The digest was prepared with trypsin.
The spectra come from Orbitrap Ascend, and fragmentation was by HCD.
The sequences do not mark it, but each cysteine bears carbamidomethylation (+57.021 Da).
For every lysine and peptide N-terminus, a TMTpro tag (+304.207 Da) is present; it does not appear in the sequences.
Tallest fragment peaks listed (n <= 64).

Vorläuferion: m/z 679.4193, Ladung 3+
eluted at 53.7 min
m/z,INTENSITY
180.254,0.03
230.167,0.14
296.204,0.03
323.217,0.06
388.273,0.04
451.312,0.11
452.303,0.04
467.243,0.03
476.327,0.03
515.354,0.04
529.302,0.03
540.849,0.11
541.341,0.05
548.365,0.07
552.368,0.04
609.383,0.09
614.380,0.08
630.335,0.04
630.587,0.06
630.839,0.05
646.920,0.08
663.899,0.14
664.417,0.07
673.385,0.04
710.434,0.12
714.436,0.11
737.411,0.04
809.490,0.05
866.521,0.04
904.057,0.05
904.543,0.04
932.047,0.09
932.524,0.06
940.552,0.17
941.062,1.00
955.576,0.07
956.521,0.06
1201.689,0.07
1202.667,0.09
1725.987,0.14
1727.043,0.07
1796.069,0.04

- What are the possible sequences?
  {"TKIEFVTGTK": "99%"}

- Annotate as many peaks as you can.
  y1 at 451.312 | y2 at 552.368 | y3 at 609.383 | y4 at 710.434 | y5 at 809.490 | b3 2+ at 476.327 | b4 2+ at 540.849 | b5 2+ at 614.380 | b7 2+ at 714.436

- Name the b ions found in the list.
  b3, b4, b5 and b7.